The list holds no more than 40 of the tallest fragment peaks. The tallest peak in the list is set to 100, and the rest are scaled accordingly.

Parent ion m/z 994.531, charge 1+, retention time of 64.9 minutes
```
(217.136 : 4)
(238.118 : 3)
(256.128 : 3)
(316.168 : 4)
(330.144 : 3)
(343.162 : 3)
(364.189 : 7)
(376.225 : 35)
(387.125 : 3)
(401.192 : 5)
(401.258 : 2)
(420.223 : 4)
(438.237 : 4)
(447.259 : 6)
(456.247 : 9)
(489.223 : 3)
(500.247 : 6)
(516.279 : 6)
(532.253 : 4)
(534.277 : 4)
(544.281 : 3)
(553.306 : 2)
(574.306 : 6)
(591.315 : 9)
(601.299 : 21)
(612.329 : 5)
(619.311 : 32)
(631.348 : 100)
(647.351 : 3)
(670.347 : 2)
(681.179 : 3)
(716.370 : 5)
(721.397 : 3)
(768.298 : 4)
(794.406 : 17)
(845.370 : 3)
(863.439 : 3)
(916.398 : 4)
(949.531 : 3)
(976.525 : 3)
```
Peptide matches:
* SLYPSAPFL	confident
PTMs: none | Formula: C49H71N9O13 | Intensity explained: 76% | Backbone bonds with an ion: 7 of 8 | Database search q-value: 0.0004 | Organism: Homo sapiens | Order not shown by the fragments: S1-L2
Fragment matches: y3 376.225 | y4 447.259 | y5 534.277 | y6 631.348 | y7 794.406 | b3 364.189 | b6 619.311 | b7 716.370 | b8 863.439 | y5-H2O 516.279 | b6-H2O 601.299 | a6 591.315 | p-H2O 976.525 | PSA-H2O internal 238.118 | PSA internal 256.128 | APF internal 316.168 | PSAPF internal 500.247

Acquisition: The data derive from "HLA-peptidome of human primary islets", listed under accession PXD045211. The sample was obtained from Homo sapiens. Conditions of this sample: material: pancreatic islets; clinical group: non-diabetic donor; treatment: none (untreated); extract: HLA class I-bound peptides (W6/32 immunoprecipitation). There was no protease digestion in this experiment. Recorded on timsTOF SCP.